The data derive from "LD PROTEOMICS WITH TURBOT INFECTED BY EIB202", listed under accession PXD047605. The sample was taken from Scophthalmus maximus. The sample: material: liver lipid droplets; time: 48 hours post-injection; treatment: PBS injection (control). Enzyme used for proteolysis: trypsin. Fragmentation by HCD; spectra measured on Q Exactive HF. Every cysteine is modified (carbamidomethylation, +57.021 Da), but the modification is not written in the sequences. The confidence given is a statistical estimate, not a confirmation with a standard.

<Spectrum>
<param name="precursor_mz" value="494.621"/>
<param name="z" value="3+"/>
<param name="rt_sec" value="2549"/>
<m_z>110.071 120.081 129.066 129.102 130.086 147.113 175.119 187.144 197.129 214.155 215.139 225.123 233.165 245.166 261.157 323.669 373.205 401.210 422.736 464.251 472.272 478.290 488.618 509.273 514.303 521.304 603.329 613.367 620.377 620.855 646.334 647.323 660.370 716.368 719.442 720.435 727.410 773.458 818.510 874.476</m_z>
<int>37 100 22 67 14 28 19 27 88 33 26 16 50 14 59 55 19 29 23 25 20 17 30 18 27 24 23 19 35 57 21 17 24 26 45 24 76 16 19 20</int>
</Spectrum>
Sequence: QIGVEHVVVFINK
Certainty: very strong
Modifications: none
Calculated mass: 1480.8402 Da
Share of listed intensity explained: 58%
Bonds covered: 8 of 12
Measured neutral mass: 1480.841 Da
What each peak is: 120.081: immonium F, 129.102: y1-H2O, 261.157: y2, 620.855: y11++, 323.669: b6-H2O++, 719.442: y6, 110.071: immonium H, 620.377: y5, 214.155: a2, 488.618: precursor-H2O+++, 147.113: y1, 521.304: y4, 422.736: b8-H2O++, 646.334: b6-H2O, 472.272: b9-H2O++, 373.205: b7-H2O++, 818.510: y7, 509.273: b5-H2O, 647.323: b6-NH3, 478.290: y8++, 225.123: b2-NH3, 130.086: y1-NH3